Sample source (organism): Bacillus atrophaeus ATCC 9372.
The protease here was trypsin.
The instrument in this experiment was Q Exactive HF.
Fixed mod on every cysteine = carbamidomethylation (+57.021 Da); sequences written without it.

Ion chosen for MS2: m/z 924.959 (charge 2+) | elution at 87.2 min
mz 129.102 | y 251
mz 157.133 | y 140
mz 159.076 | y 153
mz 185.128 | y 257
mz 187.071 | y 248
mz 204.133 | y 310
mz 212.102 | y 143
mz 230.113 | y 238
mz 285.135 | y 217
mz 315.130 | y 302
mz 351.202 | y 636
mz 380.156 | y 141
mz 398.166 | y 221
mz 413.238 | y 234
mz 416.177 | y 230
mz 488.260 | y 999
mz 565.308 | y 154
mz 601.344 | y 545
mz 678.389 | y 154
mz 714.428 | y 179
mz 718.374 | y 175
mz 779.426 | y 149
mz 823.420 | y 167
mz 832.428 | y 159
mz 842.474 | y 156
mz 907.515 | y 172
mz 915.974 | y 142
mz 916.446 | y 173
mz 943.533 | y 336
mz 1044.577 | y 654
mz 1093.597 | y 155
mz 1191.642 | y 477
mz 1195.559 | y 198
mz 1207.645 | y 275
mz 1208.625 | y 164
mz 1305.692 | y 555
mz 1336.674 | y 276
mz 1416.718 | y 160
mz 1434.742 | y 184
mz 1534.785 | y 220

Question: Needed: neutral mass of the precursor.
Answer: From (m/z − 1.00728) × 2 we get 1847.903 Da.

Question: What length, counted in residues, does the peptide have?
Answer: 16 amino acid residues.

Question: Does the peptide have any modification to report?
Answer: No modifications to list.

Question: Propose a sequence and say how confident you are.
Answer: GEQTQNFTTQIIHFGK (fairly high)

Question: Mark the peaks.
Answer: 204.133 (y(2)); 351.202 (y(3)); 488.260 (y(4)); 601.344 (y(5)); 714.428 (y(6)); 943.533 (y(8)); 1044.577 (y(9)); 1191.642 (y(10)); 1305.692 (y(11)); 1534.785 (y(13)); 187.071 (b(2)); 315.130 (b(3)); 416.177 (b(4)); 129.102 (y(1)-H2O); 1416.718 (y(12)-NH3); 823.420 (y(14)-NH3++); 398.166 (b(4)-H2O); 159.076 (a(2)); 916.446 (precursor-NH3++); 212.102 (internal QT-H2O); 230.113 (internal QT); 285.135 (internal HF)

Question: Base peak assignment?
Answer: m/z 488.260 is assigned as y(4), that is, the last 4 residues (HFGK), charge 1+.